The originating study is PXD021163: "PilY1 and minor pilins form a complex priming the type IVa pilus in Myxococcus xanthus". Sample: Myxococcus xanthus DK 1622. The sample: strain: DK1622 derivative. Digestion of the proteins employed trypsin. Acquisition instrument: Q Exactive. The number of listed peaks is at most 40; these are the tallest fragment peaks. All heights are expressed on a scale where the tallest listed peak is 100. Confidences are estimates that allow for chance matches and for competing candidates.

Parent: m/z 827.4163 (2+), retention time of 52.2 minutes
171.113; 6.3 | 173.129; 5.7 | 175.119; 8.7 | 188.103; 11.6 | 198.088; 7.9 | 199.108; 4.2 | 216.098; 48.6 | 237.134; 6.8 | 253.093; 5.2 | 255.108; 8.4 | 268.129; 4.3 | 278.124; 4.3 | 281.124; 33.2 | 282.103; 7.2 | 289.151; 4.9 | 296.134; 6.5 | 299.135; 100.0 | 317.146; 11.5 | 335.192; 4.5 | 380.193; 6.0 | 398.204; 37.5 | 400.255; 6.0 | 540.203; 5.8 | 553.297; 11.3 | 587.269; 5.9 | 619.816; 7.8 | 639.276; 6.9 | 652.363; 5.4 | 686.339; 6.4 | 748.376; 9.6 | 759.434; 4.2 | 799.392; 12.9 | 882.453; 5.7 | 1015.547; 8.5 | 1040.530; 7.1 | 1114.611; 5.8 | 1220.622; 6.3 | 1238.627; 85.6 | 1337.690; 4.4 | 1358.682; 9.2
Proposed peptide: NTTVPTSATEVFATSK
Probability: 0.99
Elemental formula: C71H116N18O27
Calculated monoisotopic mass: 1652.8257 Da
Share of listed intensity explained: 69%
Bonds covered: 8 of 15
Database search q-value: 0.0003
Protein match: Chaperone protein DnaK (MXAN_3016, Q1D7Z8)
Protein's organism: Myxococcus xanthus
Observed mass: 1652.818 Da
Order not fixed by the main ion series: N1-T2, P5-T6, S7-A8, T9-E10, F12-A13, T14-K16
Assignments:
299.135,b3-H2O
1238.627,y12
216.098,b2
398.204,b4-H2O
188.103,a2
317.146,b3
553.297,y5
198.088,b2-H2O
619.816,y12++
1040.530,y10
1220.622,y12-H2O
171.113,int(PT-CO)
587.269,int(PTSATE)
882.453,y8
652.363,y6
289.151,a3
335.192,y3
1337.690,y13
199.108,int(PT)